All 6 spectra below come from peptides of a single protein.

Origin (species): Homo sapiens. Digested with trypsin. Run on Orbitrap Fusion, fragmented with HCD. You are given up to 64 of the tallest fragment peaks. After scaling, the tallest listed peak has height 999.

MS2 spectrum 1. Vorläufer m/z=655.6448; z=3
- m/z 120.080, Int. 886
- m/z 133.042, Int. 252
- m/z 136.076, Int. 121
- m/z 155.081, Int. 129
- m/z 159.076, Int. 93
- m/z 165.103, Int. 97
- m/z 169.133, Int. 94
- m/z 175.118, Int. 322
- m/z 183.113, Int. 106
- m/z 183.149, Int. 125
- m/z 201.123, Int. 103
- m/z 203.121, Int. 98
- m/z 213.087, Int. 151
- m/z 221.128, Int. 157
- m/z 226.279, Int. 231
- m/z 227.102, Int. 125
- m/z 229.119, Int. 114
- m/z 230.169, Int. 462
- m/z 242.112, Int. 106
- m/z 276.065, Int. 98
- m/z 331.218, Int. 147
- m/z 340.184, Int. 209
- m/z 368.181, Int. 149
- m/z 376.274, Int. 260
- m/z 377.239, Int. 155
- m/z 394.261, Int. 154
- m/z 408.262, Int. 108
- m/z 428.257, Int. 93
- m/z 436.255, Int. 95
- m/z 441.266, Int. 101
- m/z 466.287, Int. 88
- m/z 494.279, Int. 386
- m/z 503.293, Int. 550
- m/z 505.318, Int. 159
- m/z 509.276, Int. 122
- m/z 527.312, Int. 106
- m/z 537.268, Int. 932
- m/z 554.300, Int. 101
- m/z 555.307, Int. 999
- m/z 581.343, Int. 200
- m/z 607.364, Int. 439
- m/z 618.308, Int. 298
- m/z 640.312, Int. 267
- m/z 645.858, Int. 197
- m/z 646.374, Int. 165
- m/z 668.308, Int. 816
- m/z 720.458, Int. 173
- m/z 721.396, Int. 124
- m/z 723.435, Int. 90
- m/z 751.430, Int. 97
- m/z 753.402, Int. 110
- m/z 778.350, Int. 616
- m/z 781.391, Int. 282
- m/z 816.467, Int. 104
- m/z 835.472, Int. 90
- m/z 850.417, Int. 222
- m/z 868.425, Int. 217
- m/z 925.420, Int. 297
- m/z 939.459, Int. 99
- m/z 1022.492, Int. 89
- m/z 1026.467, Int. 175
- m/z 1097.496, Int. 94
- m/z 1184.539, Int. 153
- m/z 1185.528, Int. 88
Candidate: [TMT6plex]-FC[Carbamidomethyl]MISATFC[Carbamidomethyl]DSQLR
Certainty: confident
What each peak is: 175.118 y1; 503.293 y4; 778.350 y6; 925.420 y7; 1026.467 y8; 1097.496 y9; 1184.539 y10; 377.239 b1; 537.268 b2; 668.308 b3; 781.391 b4; 868.425 b5; 939.459 b6; 850.417 b5-H2O; 1022.492 b7-H2O; 509.276 a2; 640.312 a3; 753.402 a4; 159.076 internal SA; 183.113 internal IS-H2O; 201.123 internal IS; 276.065 internal C[Carbamidomethyl]D; 120.080 imm F; 133.042 imm C(cam); 230.169 whole tag

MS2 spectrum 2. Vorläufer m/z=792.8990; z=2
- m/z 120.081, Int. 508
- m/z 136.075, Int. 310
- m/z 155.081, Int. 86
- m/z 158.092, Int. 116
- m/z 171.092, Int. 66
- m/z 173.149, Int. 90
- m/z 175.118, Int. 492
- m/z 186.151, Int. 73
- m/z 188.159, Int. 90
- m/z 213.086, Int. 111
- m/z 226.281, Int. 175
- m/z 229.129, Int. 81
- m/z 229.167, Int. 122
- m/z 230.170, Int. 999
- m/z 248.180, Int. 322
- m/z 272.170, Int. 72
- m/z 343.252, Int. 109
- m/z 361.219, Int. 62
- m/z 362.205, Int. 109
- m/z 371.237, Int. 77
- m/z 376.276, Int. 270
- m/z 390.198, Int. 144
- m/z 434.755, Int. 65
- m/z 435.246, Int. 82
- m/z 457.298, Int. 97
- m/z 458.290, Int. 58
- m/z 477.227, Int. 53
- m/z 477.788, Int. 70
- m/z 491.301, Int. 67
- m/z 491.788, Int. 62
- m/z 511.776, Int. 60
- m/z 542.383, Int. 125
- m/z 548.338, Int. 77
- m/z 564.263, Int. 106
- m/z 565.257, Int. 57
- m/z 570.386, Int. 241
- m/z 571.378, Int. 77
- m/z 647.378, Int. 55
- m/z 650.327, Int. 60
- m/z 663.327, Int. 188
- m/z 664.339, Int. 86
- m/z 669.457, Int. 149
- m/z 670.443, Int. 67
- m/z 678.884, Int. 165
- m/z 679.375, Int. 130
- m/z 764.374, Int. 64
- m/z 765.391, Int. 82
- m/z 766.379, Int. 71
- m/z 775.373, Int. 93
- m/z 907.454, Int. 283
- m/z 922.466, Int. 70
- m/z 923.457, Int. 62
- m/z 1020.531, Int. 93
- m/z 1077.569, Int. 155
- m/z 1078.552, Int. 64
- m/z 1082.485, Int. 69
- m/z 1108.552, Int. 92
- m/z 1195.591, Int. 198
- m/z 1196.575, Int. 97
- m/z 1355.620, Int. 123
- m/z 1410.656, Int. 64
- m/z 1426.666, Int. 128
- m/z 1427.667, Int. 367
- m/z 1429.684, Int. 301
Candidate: [TMT6plex]-C[Carbamidomethyl]SSVMLLGMMAR
Certainty: confident
What each peak is: 175.118 y1; 565.257 y5; 922.466 y8; 1108.552 y10; 1195.591 y11; 390.198 b1; 477.227 b2; 564.263 b3; 663.327 b4; 907.454 b6; 1020.531 b7; 1077.569 b8; 1410.656 b11; 158.092 y1-NH3; 229.129 y2-NH3; 362.205 a1; 230.170 whole tag

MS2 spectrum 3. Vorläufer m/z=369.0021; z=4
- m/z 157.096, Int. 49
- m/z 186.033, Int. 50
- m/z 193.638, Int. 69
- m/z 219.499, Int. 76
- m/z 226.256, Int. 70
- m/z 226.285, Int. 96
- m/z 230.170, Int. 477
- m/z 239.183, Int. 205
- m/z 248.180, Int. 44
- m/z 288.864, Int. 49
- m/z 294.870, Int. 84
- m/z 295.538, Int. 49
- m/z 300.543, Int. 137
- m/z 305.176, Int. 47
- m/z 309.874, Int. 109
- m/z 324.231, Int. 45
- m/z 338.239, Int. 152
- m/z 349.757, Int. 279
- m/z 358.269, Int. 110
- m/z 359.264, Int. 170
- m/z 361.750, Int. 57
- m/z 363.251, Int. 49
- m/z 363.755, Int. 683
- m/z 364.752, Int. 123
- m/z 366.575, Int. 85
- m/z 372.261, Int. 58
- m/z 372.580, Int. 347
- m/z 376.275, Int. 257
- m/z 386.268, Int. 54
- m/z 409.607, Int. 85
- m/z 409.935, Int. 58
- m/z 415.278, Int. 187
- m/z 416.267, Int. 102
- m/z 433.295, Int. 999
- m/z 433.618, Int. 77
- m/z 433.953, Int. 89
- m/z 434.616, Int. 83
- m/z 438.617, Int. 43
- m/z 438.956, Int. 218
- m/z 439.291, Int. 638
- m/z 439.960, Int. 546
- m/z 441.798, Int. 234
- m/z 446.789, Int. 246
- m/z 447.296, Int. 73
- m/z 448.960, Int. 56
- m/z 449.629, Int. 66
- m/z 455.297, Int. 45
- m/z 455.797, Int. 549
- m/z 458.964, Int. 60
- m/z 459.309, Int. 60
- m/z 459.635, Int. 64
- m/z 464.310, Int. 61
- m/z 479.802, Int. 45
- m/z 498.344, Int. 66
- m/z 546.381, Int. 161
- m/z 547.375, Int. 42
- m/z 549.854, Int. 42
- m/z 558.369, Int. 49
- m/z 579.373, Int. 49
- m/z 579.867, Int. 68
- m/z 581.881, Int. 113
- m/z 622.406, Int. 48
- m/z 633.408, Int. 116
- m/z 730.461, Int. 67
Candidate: [TMT6plex]-RK[TMT6plex]PSLGK[TMT6plex]
Certainty: confident
What each peak is: 376.275 y1; 433.295 y2; 546.381 y3; 633.408 y4; 730.461 y5; 363.251 y6+++; 386.268 b1; 193.638 b1++; 372.261 b2++; 464.310 b4++; 309.874 b4+++; 366.575 b6+++; 416.267 y2-NH3; 363.755 b2-NH3++; 455.297 b4-H2O++; 455.797 b4-NH3++; 358.269 a1; 364.752 prec-NH3++++; 230.170 whole tag

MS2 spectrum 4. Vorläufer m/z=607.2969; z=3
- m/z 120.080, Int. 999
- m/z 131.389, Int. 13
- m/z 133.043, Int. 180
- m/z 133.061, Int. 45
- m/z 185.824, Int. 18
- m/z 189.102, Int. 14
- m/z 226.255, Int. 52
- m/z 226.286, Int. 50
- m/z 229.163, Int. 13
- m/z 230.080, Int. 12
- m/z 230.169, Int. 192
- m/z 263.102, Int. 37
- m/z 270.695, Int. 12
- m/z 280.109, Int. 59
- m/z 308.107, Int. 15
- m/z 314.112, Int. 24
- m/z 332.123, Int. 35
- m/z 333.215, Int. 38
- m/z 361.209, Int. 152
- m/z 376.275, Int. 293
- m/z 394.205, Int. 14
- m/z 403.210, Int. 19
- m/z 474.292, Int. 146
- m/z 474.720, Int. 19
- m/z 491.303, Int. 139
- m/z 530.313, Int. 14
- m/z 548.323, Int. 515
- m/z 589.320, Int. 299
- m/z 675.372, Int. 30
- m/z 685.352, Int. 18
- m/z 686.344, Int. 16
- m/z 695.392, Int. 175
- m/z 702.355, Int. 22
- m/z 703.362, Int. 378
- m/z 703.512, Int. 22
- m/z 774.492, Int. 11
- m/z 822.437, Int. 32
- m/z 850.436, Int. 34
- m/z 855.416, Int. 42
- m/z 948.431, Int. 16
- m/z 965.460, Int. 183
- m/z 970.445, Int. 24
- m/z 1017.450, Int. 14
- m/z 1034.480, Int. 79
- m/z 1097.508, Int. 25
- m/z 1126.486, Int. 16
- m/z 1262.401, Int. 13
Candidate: [TMT6plex]-MLDNFDC[Carbamidomethyl]FGDK[TMT6plex]
Certainty: confident
What each peak is: 376.275 y1; 491.303 y2; 548.323 y3; 695.392 y4; 855.416 y5; 970.445 y6; 361.209 b1; 474.292 b2; 589.320 b3; 703.362 b4; 850.436 b5; 965.460 b6; 530.313 y3-H2O; 685.352 b4-H2O; 686.344 b4-NH3; 948.431 b6-NH3; 333.215 a1; 675.372 a4; 822.437 a5; 263.102 internal FD; 280.109 internal C[Carbamidomethyl]F-CO; 308.107 internal C[Carbamidomethyl]F; 120.080 imm F; 133.043 imm C(cam); 230.169 whole tag

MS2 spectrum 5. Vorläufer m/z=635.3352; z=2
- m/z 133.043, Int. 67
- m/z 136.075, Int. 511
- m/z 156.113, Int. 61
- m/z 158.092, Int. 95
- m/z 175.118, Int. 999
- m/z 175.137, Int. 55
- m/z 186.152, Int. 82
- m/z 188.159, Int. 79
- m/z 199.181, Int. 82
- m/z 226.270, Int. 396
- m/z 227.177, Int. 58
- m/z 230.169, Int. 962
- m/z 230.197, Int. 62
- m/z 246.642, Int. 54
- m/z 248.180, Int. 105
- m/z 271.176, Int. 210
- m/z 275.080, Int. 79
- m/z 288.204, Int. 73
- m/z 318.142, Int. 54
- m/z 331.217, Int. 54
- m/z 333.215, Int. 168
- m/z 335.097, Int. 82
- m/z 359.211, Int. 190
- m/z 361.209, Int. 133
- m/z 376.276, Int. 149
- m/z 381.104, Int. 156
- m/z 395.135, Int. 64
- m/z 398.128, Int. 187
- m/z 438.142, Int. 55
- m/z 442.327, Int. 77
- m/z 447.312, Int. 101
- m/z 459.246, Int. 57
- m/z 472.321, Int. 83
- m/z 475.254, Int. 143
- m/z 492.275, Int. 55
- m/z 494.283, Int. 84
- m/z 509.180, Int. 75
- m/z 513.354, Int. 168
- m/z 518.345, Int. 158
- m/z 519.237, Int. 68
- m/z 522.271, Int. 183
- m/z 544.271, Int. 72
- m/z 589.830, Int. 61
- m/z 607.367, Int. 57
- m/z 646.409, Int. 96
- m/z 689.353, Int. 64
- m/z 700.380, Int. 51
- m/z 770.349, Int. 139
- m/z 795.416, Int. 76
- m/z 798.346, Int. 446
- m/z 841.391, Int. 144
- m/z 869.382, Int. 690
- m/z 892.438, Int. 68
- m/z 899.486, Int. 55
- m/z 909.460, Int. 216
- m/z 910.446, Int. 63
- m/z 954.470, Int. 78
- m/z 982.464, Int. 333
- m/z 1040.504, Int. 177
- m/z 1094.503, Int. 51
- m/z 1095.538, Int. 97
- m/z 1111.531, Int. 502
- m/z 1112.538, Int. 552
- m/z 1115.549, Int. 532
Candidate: [TMT6plex]-MNC[Carbamidomethyl]YALIR
Certainty: confident
What each peak is: 175.118 y1; 288.204 y2; 472.321 y4; 795.416 y6; 909.460 y7; 361.209 b1; 475.254 b2; 798.346 b4; 869.382 b5; 982.464 b6; 1095.538 b7; 158.092 y1-NH3; 271.176 y2-NH3; 892.438 y7-NH3; 333.215 a1; 770.349 a4; 841.391 a5; 954.470 a6; 395.135 internal C[Carbamidomethyl]YA; 438.142 internal NC[Carbamidomethyl]Y; 509.180 internal NC[Carbamidomethyl]YA; 133.043 imm C(cam); 136.075 imm Y; 230.169 whole tag

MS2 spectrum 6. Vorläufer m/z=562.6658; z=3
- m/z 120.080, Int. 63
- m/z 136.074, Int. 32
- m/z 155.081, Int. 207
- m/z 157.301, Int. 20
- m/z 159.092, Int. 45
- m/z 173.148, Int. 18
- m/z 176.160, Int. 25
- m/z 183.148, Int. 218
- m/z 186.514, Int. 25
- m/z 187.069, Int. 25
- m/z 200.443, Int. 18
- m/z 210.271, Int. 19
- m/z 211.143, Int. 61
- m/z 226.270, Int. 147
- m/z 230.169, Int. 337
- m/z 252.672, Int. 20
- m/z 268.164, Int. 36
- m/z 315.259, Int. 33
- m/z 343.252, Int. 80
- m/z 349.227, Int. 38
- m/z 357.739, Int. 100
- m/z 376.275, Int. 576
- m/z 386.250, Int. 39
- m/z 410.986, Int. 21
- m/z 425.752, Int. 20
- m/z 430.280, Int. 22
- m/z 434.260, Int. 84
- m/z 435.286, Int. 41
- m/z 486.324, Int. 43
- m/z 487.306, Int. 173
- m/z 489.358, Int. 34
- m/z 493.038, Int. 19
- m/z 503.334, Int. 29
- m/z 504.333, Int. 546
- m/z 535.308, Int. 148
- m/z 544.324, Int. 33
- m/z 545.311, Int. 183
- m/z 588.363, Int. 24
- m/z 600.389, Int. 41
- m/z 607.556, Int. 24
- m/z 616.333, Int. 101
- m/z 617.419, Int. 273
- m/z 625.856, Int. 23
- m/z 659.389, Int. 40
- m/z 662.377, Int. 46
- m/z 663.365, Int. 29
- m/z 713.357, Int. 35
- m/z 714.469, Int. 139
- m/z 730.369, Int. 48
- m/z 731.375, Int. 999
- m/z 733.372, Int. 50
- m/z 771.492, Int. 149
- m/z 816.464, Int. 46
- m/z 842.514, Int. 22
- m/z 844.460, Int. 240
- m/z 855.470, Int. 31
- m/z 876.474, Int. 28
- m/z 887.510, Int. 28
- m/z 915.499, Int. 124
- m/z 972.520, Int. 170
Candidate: [TMT6plex]-LSDADLAGPLQK[TMT6plex]
Certainty: confident
What each peak is: 376.275 y1; 504.333 y2; 252.672 y2++; 617.419 y3; 714.469 y4; 357.739 y4++; 771.492 y5; 386.250 y5++; 343.252 b1; 430.280 b2; 545.311 b3; 731.375 b5; 844.460 b6; 915.499 b7; 972.520 b8; 486.324 y2-H2O; 487.306 y2-NH3; 600.389 y3-NH3; 349.227 y4-NH3++; 663.365 y11-H2O++; 713.357 b5-H2O; 315.259 a1; 816.464 a6; 155.081 internal GP; 183.148 internal PL-CO; 187.069 internal DA; 211.143 internal PL; 268.164 internal GPL; 230.169 whole tag

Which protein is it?
Condensin complex subunit 1 (NCAPD2, Q15021).

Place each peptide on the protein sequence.
MNCYALIR (119-126), LSDADLAGPLQK (441-452), CSSVMLLGMMAR (772-783), RKPSLGK (826-832), FCMISATFCDSQLR (1044-1057), MLDNFDCFGDK (1243-1253).

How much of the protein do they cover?
64 of its 1401 residues (5%).